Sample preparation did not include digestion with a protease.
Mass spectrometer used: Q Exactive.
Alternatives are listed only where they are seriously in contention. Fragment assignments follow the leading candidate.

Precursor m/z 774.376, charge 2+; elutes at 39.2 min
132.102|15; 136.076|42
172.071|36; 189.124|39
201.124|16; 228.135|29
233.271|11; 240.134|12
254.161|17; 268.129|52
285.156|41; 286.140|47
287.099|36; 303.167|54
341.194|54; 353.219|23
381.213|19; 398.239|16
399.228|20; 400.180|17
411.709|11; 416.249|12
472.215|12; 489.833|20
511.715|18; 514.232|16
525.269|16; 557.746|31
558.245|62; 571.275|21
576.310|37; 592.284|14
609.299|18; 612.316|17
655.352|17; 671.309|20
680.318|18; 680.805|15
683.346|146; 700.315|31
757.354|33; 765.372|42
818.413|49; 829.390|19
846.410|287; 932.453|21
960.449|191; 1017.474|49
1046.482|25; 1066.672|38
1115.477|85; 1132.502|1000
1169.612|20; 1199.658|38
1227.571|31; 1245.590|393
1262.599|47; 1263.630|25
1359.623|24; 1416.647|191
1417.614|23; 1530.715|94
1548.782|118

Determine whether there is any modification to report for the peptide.
None.

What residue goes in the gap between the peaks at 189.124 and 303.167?
Here the gap is 114.043, a match for asparagine (N) with its residue mass of 114.043.

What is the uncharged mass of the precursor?
Subtract 1.00728 from the m/z and multiply the result by 2: 1546.737 Da.

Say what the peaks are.
132.102 y1; 189.124 y2; 303.167 y3; 416.249 y4; 341.194 b3; 612.316 b6; 683.346 b7; 846.410 b8; 960.449 b9; 1017.474 b10; 1132.502 b11; 1245.590 b12; 1359.623 b13; 680.318 b13^2+; 1416.647 b14; 285.156 y3-H2O; 286.140 y3-NH3; 398.239 y4-H2O; 399.228 y4-NH3; 571.275 y6-NH3; 829.390 b8-NH3; 472.215 b9-NH3^2+; 1115.477 b11-NH3; 557.746 b11-H2O^2+; 558.245 b11-NH3^2+; 1227.571 b12-H2O; 671.309 b13-H2O^2+; 700.315 b14-NH3^2+; 655.352 a7; 818.413 a8; 932.453 a9; 765.372 precursor-H2O^2+; 172.071 int NG; 228.135 int LN; 254.161 int PR; 287.099 int NGD; 400.180 int NGDL; 136.076 Y immonium

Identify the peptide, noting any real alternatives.
SPRPSSAYNGDLNGL (very strong, 99%)

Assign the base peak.
At m/z 1132.502 the ion is b11, which denotes the first 11 residues (SPRPSSAYNGD), charge 1+.

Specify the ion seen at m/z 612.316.
The annotation at m/z 612.316 is b6, which stands for the first 6 residues (SPRPSS), charge 1+.

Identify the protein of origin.
Enhancer of mRNA-decapping protein 4 (EDC4, Q6P2E9), residues 33 to 47.

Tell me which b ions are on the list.
b3, b6, b7, b8, b9, b10, b11, b12, b13 and b14.